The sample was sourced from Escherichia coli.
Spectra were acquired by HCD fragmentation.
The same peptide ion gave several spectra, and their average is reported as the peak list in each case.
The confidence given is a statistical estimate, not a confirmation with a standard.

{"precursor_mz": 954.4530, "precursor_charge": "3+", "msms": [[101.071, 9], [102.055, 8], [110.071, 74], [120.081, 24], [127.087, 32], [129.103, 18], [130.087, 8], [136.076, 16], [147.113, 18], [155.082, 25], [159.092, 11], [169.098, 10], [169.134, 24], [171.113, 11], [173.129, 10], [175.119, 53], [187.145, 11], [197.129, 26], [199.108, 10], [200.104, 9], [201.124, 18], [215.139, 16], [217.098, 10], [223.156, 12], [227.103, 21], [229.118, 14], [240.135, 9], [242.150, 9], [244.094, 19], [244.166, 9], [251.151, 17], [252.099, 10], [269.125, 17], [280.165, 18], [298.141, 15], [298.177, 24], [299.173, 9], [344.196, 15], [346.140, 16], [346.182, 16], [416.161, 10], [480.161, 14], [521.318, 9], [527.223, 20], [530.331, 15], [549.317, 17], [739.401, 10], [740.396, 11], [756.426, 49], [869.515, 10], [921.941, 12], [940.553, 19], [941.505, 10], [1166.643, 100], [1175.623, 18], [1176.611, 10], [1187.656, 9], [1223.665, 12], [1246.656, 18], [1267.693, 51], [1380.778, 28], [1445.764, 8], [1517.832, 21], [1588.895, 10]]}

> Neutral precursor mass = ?
The m/z less the proton mass (1.00728), all multiplied by 3, is 2860.337 Da.

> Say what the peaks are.
- immonium E, 102.055
- immonium H, 110.071
- a2, 127.087
- b2, 155.082
- internal TP-CO, 171.113
- y1, 175.119
- internal LT-CO, 187.145
- internal LT-H2O, 197.129
- internal TP, 199.108
- internal ID-CO, 201.124
- internal LT, 215.139
- internal HL-CO, 223.156
- internal PE, 227.103
- internal ID, 229.118
- internal HL, 251.151
- b3-NH3, 252.099
- b3, 269.125
- internal PEA, 298.141
- b4, 416.161
- y4, 530.331
- y6-NH3, 739.401
- y6, 756.426
- y7, 869.515
- y8, 940.553
- y10, 1166.643
- y11, 1267.693
- y12, 1380.778
- y13, 1517.832

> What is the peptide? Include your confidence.
GPNM[Oxidation]M[Oxidation]IDEDTHAHLTPEAIPELLER (prob. 0.99)

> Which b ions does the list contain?
b2, b3 and b4.

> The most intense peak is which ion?
The peak at m/z 1166.643 is the ion y10, which here means the last 10 residues (PEAIPELLER), charge 1+.

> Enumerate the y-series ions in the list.
y1, y4, y6, y7, y8, y10, y11, y12 and y13.